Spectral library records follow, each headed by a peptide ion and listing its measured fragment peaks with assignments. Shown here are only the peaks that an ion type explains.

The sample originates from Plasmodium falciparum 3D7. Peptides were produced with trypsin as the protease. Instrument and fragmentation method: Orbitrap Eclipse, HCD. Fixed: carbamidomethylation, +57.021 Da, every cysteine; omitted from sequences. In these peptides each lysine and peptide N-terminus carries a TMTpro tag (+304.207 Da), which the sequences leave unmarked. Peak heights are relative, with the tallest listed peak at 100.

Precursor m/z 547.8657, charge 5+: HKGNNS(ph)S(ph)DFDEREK
#1 110.071/24% = imm H
#2 120.081/16% = imm F
#3 221.640/32% = b1++
#4 286.151/4% = int(ER)
#5 292.197/5% = b2+++
#6 305.215/59% = tag ion
#7 311.204/7% = b3+++
#8 349.218/14% = b4+++
#9 368.736/11% = y3++
#10 387.233/8% = b5+++
#11 414.279/11% = a1
#12 424.251/10% = y4-H2O++
#13 433.257/100% = y4++
#14 437.792/16% = b2++
#15 442.274/21% = b1
#16 451.320/22% = y1
#17 466.302/11% = b3++
#18 490.770/18% = y5++
#19 523.324/19% = b4++
#20 562.353/5% = y2-H2O
#21 564.304/27% = y6++
#22 571.833/7% = b5-NH3++
#23 580.345/9% = b5++
#24 580.364/7% = y2
#25 604.374/3% = int(KGN)
#26 621.818/9% = y7++
#27 656.329/9% = y8-H3PO4++
#28 656.830/10% = y8-H3PO4++ isotope
Assignment confidence: confident, 99%